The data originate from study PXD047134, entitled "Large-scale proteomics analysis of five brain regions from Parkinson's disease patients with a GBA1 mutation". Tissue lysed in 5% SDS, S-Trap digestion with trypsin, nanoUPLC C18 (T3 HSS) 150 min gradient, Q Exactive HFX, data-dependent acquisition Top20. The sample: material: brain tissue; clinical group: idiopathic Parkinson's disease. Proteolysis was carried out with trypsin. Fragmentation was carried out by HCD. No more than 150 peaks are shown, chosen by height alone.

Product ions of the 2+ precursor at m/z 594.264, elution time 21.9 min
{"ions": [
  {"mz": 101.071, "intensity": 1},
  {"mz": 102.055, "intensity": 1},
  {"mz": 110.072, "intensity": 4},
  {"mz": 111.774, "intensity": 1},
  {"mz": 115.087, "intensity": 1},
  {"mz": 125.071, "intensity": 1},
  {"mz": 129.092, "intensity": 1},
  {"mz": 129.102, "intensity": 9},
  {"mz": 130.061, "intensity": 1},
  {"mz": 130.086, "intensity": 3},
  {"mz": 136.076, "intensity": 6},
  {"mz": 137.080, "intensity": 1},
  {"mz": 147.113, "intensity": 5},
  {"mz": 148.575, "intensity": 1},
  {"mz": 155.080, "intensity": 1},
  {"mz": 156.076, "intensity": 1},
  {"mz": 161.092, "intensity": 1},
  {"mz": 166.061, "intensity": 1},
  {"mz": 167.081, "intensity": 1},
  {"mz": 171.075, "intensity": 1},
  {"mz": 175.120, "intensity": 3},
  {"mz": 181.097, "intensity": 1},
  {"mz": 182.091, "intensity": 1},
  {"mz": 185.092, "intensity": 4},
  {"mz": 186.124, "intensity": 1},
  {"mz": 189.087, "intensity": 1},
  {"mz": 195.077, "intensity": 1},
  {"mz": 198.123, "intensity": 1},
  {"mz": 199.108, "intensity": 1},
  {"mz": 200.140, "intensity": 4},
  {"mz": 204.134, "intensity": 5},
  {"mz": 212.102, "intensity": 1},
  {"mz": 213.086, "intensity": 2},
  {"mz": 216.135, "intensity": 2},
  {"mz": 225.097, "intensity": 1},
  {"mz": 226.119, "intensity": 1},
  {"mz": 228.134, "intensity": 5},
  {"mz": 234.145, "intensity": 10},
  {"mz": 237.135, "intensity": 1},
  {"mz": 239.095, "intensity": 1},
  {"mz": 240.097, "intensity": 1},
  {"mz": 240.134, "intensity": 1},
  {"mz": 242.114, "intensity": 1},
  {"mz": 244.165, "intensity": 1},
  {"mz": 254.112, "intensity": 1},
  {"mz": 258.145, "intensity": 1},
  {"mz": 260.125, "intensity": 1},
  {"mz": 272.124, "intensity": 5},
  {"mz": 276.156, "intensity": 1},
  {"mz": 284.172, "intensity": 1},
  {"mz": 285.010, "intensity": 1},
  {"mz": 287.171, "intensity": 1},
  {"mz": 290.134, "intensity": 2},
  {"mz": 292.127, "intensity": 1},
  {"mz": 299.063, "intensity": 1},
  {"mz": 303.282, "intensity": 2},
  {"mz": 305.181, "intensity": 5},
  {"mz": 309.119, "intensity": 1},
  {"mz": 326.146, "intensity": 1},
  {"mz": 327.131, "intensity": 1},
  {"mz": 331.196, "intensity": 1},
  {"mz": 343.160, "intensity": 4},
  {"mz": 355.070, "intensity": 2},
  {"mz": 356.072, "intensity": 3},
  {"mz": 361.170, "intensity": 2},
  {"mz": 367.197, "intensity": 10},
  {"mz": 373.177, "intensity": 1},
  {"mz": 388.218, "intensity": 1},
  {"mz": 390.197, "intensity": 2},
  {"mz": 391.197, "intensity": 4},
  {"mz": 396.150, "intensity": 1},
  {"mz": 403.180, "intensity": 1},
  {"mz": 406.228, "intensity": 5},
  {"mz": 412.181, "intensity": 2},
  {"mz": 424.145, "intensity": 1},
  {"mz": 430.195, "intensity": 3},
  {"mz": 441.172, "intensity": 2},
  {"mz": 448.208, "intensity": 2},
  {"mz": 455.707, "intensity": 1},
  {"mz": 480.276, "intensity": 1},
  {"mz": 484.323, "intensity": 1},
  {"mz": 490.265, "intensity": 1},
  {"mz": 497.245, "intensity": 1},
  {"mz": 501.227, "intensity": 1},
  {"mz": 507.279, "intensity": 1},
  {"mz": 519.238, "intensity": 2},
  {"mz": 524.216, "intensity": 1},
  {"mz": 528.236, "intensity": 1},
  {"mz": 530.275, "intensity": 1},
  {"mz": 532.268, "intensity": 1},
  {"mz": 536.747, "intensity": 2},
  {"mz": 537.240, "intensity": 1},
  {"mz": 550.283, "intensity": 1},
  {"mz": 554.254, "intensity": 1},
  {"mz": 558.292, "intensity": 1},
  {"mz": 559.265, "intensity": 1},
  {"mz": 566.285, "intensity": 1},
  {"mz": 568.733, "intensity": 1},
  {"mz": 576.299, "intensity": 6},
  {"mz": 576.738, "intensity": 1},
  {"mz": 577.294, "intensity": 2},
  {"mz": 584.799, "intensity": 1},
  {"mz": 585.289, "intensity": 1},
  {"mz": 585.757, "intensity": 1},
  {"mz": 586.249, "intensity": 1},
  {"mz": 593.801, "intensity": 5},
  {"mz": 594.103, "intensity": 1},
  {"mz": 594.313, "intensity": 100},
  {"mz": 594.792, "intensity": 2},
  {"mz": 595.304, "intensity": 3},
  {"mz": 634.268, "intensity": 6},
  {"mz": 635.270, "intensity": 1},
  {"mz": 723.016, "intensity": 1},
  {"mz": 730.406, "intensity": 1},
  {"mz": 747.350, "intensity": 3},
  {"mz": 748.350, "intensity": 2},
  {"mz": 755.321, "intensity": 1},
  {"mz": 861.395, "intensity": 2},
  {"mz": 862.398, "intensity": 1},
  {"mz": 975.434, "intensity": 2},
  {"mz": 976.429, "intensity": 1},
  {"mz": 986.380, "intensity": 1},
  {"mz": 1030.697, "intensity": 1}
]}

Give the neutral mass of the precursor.
A neutral mass of 1186.513 Da follows from (m/z − 1.00728) × 2.

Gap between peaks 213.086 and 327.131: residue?
The two peaks differ by 114.045; this matches asparagine (N), residue mass 114.043.

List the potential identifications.
DPNNIDENEK
Reliability: 0.99

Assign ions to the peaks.
147.113 y1
276.156 y2
390.197 y3
519.238 y4
634.268 y5
747.350 y6
861.395 y7
975.434 y8
536.747 y9(2+)
213.086 b2
327.131 b3
441.172 b4
554.254 b5
129.102 y1-H2O
130.086 y1-NH3
258.145 y2-H2O
373.177 y3-NH3
501.227 y4-H2O
528.236 y9-NH3(2+)
195.077 b2-H2O
309.119 b3-H2O
424.145 b4-NH3
185.092 a2
585.757 precursor-NH3(2+)
326.146 internal PNN
343.160 internal NID
102.055 E immonium
635.270 y5 iso1
748.350 y6 iso1
862.398 y7 iso1
976.429 y8 iso1

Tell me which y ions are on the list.
y1, y2, y3, y4, y5, y6, y7, y8 and y9.

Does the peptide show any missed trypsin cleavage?
No, none.

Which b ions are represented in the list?
b2, b3, b4 and b5.